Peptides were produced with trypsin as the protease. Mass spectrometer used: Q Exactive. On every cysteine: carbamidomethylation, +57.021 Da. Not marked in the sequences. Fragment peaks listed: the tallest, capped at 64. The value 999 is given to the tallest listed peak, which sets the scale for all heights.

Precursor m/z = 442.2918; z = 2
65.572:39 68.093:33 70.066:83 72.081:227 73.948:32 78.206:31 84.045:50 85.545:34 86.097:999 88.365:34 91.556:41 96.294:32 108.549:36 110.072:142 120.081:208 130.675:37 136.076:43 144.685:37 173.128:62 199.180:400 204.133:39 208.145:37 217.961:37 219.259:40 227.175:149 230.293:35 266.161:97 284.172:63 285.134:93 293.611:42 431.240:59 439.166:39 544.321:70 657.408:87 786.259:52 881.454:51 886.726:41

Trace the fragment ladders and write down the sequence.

With m/z 442.2918 and charge 2+, the precursor has a neutral mass of 882.569 Da.

y ladder as read from the C-terminus, with water plus a proton (19.018) as the base:
y2 284.172: +265.154 = possibly H + K
y3 431.240: +147.068 = F
y4 544.321: +113.081 = L/I
y5 657.408: +113.087 = L/I
Delta mass, final y ion to intact peptide (MH+): 226.17 = a mass that would fit L/I + L/I

Sequence with mass gaps: <226.17>LLF<265.154>. I and L are not distinguished.

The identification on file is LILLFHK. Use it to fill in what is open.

226.17 Da is LI, whose residues add up to 226.168.
265.154 Da is HK, whose residues add up to 265.154.
The peptide's calculated mass is 882.569 Da.

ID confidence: 95%
Fragment assignments: y2 at 284.172, y3 at 431.240, y4 at 544.321, y5 at 657.408, b2 at 227.175, y2-H2O at 266.161, a2 at 199.180, internal FH at 285.134, imm L/I at 86.097, imm H at 110.072, imm F at 120.081